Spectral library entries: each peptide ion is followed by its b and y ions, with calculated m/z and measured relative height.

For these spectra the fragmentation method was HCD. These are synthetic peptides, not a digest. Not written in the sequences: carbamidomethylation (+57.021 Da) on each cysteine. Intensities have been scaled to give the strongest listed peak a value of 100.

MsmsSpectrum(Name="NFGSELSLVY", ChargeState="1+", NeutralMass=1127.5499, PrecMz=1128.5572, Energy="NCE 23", ms2=[(947.483, 100, "b9"), (848.415, 42, "b8"), (648.299, 26, "b6"), (735.331, 22, "b7"), (535.215, 10, "b5"), (594.350, 4, "y5"), (867.446, 3, "y8"), (262.119, 2, "b2"), (406.172, 2, "b4"), (723.392, 2, "y6"), (1014.514, 2, "y9")])

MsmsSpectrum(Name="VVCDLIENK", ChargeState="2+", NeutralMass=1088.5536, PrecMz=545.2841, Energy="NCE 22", ms2=[(891.424, 100, "y7"), (199.144, 50, "b2"), (446.216, 38, "y7^2+"), (731.393, 17, "y6"), (495.750, 15, "y8^2+"), (390.198, 10, "y3"), (359.175, 9, "b3"), (503.282, 8, "y4"), (261.156, 7, "y2"), (990.492, 7, "y8"), (616.366, 6, "y5"), (587.286, 5, "b5"), (700.370, 4, "b6"), (474.202, 3, "b4"), (147.113, 2, "y1"), (829.412, 2, "b7")])

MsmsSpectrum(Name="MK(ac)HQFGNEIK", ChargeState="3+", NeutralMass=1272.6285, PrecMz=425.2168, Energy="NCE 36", ms2=[(147.113, 100, "y1"), (439.212, 76, "b3"), (260.197, 60, "y2"), (560.304, 41, "y5"), (567.271, 24, "b4"), (707.372, 20, "y6"), (302.153, 18, "b2"), (503.282, 11, "y4"), (885.404, 10, "b7"), (443.205, 9, "b7^2+"), (486.749, 9, "y8^2+"), (284.139, 8, "b4^2+"), (771.361, 8, "b6"), (220.110, 7, "b3^2+"), (418.219, 7, "y7^2+"), (357.673, 3, "b5^2+"), (389.239, 3, "y3"), (835.431, 3, "y7"), (972.490, 2, "y8"), (1014.446, 2, "b8")])

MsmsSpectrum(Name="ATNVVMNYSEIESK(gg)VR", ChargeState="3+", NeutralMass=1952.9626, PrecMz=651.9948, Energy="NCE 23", ms2=[(784.891, 100, "y12^2+"), (735.356, 45, "y11^2+"), (891.446, 31, "y14^2+"), (386.203, 27, "b4"), (732.400, 27, "y5"), (834.425, 20, "y13^2+"), (287.135, 19, "b3"), (603.357, 19, "y4"), (1061.559, 15, "y8"), (173.092, 14, "b2"), (669.836, 14, "y10^2+"), (845.484, 12, "y6"), (485.272, 11, "b5"), (974.527, 10, "y7"), (274.187, 7, "y2"), (175.119, 6, "y1"), (1224.622, 6, "y9"), (423.246, 4, "y6^2+"), (516.325, 4, "y3"), (612.815, 4, "y9^2+"), (616.312, 4, "b6"), (1109.493, 4, "b10"), (531.283, 3, "y8^2+"), (1338.665, 3, "y10"), (893.419, 2, "b8")])

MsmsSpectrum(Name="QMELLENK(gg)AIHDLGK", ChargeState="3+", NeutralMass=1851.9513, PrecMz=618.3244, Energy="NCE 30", ms2=[(676.370, 100, "y11^2+"), (619.828, 67, "y10^2+"), (732.912, 55, "y12^2+"), (569.304, 53, "y5"), (797.433, 52, "y13^2+"), (753.425, 41, "y7"), (555.307, 37, "y9^2+"), (317.218, 30, "y3"), (682.388, 30, "y6"), (204.134, 27, "y2"), (432.245, 24, "y4"), (147.113, 19, "y1"), (498.285, 13, "y8^2+"), (862.954, 13, "y14^2+"), (1109.606, 9, "y9"), (260.106, 7, "b2"), (285.156, 7, "y5^2+"), (389.149, 7, "b3"), (995.563, 7, "y8"), (853.930, 6, "b14^2+"), (1238.649, 6, "y10"), (377.216, 3, "y7^2+"), (502.233, 3, "b4"), (858.403, 3, "b7")])

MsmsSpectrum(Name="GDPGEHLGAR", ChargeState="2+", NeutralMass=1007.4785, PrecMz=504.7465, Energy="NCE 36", ms2=[(418.722, 100, "y8^2+"), (739.385, 40, "y7"), (553.320, 33, "y5"), (416.262, 28, "y4"), (303.178, 26, "y3"), (370.196, 18, "y7^2+"), (277.164, 17, "y5^2+"), (836.437, 14, "y8"), (682.363, 12, "y6"), (175.119, 11, "y1"), (341.685, 4, "y6^2+"), (173.056, 3, "b2"), (246.156, 2, "y2"), (327.130, 1, "b4"), (456.173, 1, "b5"), (476.236, 1, "y9^2+")])

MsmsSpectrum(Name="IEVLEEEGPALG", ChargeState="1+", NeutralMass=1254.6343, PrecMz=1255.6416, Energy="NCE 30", ms2=[(342.202, 100, "b3"), (243.134, 93, "b2"), (357.213, 42, "y4"), (713.372, 24, "b6"), (455.286, 23, "b4"), (584.329, 23, "b5"), (414.235, 19, "y5"), (842.414, 19, "b7"), (899.436, 14, "b8"), (1067.526, 10, "b10"), (543.277, 9, "y6"), (672.320, 8, "y7"), (996.488, 5, "b9"), (189.123, 4, "y2")])

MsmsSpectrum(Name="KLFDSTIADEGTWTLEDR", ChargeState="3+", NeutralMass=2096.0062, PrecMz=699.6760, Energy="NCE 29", ms2=[(633.320, 100, "y5"), (819.400, 60, "y6"), (532.273, 53, "y4"), (692.361, 33, "b6"), (805.445, 32, "b7"), (419.188, 28, "y3"), (175.119, 26, "y1"), (977.469, 26, "y8"), (991.509, 26, "b9"), (290.146, 22, "y2"), (876.483, 20, "b8"), (920.447, 15, "y7"), (504.282, 13, "b4"), (1177.573, 8, "b11"), (410.203, 7, "y6^2+"), (1106.511, 7, "y9"), (1120.552, 7, "b10"), (1278.621, 7, "b12"), (242.186, 6, "b2"), (1221.538, 5, "y10"), (389.255, 4, "b3"), (591.314, 4, "b5"), (403.226, 3, "b7^2+"), (438.745, 3, "b8^2+"), (589.290, 3, "b11^2+"), (639.814, 3, "b12^2+"), (1292.575, 3, "y11"), (460.727, 2, "y7^2+")])

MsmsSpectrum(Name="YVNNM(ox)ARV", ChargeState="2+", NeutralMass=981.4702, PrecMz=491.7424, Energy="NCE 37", ms2=[(720.346, 100, "y6"), (606.303, 30, "y5"), (345.224, 24, "y3"), (263.139, 21, "b2"), (819.414, 21, "y7"), (492.260, 15, "y4"), (274.187, 9, "y2"), (360.677, 3, "y6^2+")])

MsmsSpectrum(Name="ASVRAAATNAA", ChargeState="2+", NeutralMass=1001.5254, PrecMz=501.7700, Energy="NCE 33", ms2=[(842.448, 100, "b9"), (627.357, 78, "b7"), (728.405, 51, "b8"), (161.092, 47, "y2"), (556.320, 43, "b6"), (457.246, 36, "b10^2+"), (421.728, 22, "b9^2+"), (414.246, 11, "b4"), (159.076, 10, "b2"), (314.182, 10, "b7^2+"), (364.706, 10, "b8^2+"), (485.283, 10, "b5"), (275.135, 6, "y3"), (278.664, 5, "b6^2+"), (913.485, 4, "b10"), (376.183, 3, "y4"), (844.464, 2, "y9")])

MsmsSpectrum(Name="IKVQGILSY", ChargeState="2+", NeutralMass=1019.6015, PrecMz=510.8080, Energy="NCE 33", ms2=[(182.081, 100, "y1"), (269.113, 74, "y2"), (639.419, 26, "b6"), (752.503, 16, "b7"), (526.335, 10, "b5"), (839.535, 9, "b8"), (242.186, 8, "b2"), (341.255, 6, "b3"), (382.197, 6, "y3"), (469.313, 4, "b4"), (907.525, 3, "y8")])

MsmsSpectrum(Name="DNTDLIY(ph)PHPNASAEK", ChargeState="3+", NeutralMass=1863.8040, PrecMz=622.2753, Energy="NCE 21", ms2=[(818.374, 100, "y14^2+"), (653.795, 97, "y11^2+"), (767.851, 79, "y13^2+"), (710.337, 69, "y12^2+"), (597.253, 57, "y10^2+"), (230.077, 43, "b2"), (331.125, 16, "b3"), (446.152, 13, "b4"), (475.738, 12, "y9^2+"), (559.236, 12, "b5"), (147.113, 9, "y1"), (716.357, 9, "y7"), (950.469, 8, "y9"), (672.320, 3, "b6"), (358.682, 2, "y7^2+"), (427.212, 2, "y8^2+"), (505.262, 2, "y5"), (1193.499, 2, "y10")])

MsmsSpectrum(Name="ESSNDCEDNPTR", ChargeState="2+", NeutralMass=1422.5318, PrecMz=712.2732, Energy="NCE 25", ms2=[(373.219, 100, "y3"), (891.362, 39, "y7"), (602.289, 38, "y5"), (604.236, 33, "y10^2+"), (731.332, 29, "y6"), (1006.389, 27, "y8"), (487.262, 22, "y4"), (175.119, 12, "y1"), (1120.432, 12, "y9"), (276.167, 9, "y2"), (533.184, 9, "b5"), (1051.327, 7, "b9"), (418.157, 6, "b4"), (1207.464, 6, "y10"), (217.082, 5, "b2"), (647.752, 5, "y11^2+"), (937.284, 5, "b8"), (503.698, 4, "y8^2+"), (693.214, 4, "b6")])